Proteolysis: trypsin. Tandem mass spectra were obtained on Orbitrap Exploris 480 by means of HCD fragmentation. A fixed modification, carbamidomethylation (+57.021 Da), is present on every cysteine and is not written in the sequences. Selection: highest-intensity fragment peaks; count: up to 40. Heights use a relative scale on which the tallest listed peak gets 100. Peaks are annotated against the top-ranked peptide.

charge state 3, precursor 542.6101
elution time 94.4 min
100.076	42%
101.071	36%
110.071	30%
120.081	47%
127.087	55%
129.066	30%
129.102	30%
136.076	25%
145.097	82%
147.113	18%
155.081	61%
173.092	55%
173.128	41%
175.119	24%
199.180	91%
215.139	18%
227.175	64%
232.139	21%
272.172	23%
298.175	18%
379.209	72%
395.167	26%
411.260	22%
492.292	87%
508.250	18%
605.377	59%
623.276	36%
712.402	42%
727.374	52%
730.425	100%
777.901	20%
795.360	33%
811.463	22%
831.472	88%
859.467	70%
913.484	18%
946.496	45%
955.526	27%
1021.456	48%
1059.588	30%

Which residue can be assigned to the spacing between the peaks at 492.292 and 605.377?
Delta = 113.085; match: leucine or isoleucine (L/I) (residue mass 113.084).

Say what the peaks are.
199.180	int IL-CO
831.472	y7
492.292	y4
145.097	a2
379.209	y3
227.175	int IL
155.081	b2-H2O
605.377	y5
173.092	b2
727.374	y13^2
1021.456	b10
120.081	immonium F
946.496	y8
795.360	b8
1059.588	y9
110.071	immonium H
395.167	int GEAH
175.119	y1
232.139	y2
777.901	y14^2

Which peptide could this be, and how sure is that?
{"ATGEAHLDPEILFGR": 0.90}

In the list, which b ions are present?
b2, b8 and b10.

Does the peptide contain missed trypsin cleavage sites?
None present.

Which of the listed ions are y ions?
y1, y2, y3, y4, y5, y7, y8, y9, y13 and y14.

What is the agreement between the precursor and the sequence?
Taking 542.6142 as the calculated m/z, the error equals -7.6 ppm.